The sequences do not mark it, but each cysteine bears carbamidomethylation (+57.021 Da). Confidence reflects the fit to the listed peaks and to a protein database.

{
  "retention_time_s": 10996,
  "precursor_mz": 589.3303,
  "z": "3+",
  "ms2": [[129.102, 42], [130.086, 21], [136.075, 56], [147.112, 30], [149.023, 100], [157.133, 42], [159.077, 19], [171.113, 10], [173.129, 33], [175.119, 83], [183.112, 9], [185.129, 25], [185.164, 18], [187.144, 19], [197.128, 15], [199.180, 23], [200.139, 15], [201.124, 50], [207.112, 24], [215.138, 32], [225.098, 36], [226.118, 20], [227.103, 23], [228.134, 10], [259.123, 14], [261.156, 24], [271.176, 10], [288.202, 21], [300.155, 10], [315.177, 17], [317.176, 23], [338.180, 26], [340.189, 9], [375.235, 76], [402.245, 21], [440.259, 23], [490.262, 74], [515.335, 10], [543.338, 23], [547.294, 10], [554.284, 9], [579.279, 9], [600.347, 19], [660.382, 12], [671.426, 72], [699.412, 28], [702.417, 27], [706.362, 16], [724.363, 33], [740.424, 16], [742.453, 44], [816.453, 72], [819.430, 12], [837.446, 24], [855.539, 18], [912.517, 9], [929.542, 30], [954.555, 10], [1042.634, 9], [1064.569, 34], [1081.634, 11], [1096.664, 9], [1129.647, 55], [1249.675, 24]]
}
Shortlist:
  IADISHSLINLVDSLR - secure, 99%
Chemical formula: C77H132N22O25
Precursor error: -2.4 ppm
Bond coverage: 11 of 15
Residues the ladder does not order: I1-A2, I4-H6, L11-V12
Identified fragments:
a2 157.133
y1 175.119
b2 185.129
y2-NH3 271.176
y2 288.202
b3 300.155
ISH internal 338.180
y3 375.235
y4 490.262
y6 702.417
b7 724.363
y7 816.453
b8-H2O 819.430
b8 837.446
y8-NH3 912.517
y8 929.542
y9 1042.634
b10 1064.569
y10 1129.647

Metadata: The biological source of the sample is Schistosoma mansoni. enzyme=trypsin.